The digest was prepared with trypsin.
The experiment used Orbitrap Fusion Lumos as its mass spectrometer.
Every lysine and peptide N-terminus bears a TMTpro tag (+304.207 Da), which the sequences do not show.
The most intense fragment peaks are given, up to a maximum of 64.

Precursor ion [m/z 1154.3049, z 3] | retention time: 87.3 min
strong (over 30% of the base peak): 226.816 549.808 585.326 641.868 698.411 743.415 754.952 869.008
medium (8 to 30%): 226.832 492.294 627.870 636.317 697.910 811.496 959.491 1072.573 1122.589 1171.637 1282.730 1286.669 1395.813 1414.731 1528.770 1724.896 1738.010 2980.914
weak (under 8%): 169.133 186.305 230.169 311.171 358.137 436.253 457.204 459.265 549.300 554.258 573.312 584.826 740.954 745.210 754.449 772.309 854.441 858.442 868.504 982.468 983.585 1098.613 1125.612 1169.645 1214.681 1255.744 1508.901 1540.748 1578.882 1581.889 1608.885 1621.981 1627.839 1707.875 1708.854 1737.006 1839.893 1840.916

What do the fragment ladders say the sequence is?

Precursor (3+) at m/z 1154.3049: neutral mass 3459.893 Da.

y series, C-terminal residue first, counted from water plus a proton (19.018):
y(n) 459.265: +440.247 = a stretch of undetermined residues
y(n) 573.312: +114.047 = N
y(n) 743.415: +170.103 = a gap that fits A + V, or G + L/I (order open)
y(n) 858.442: +115.027 = D
y(n) 959.491: +101.049 = T
y(n) 1072.573: +113.082 = L/I
y(n) 1171.637: +99.064 = V
y(n) 1286.669: +115.032 = D
y(n) 1414.731: +128.062 = Q
y(n) 1528.770: +114.039 = N
y(n) 1627.839: +99.069 = V
y(n) 1724.896: +97.057 = P
The gap from the last y ion to the whole peptide (MH+) is 1736.00, which corresponds to a stretch of undetermined residues

b series, N-terminal end first, starting from the mass of a proton (1.007):
b1 436.253: +435.246 = M with the terminal +304.21
b3 983.585: +547.332 = a gap that fits D + K(+304.21) (order open)
b4 1098.613: +115.028 = D
b5 1169.645: +71.032 = A
b6 1282.730: +113.085 = L/I
b7 1395.813: +113.083 = L/I
b8 1508.901: +113.088 = L/I
b9 1621.981: +113.080 = L/I
b10 1737.006: +115.025 = D

So far the sequence reads M<gap 547.332>DALLLLDPVNQDVLTD<gap 170.103>N<gap 440.247>, with masses in place of the unread parts. I and L are not distinguished.

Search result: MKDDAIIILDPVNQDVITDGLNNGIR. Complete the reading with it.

547.332 = K(+304.21)D (calculated 547.329)
170.103 = GL (calculated 170.106)
440.247 = NGIR (calculated 440.250)
Total: 3459.889 Da calculated, 3459.893 Da from the precursor.

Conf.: secure
Fragment assignments:
459.265	y4
573.312	y5
743.415	y7
858.442	y8
959.491	y9
1072.573	y10
1171.637	y11
1286.669	y12
1414.731	y13
1528.770	y14
1627.839	y15
1724.896	y16
436.253	b1
983.585	b3
492.294	b3²⁺
1098.613	b4
549.808	b4²⁺
1169.645	b5
585.326	b5²⁺
1282.730	b6
641.868	b6²⁺
1395.813	b7
698.411	b7²⁺
1508.901	b8
754.952	b8²⁺
1621.981	b9
811.496	b9²⁺
1737.006	b10
869.008	b10²⁺
1707.875	y16-NH3
854.441	y16-NH3²⁺
311.171	int(PVN)
358.137	int(NQD)
457.204	int(VNQD)
554.258	int(PVNQD)
1738.010	b10+i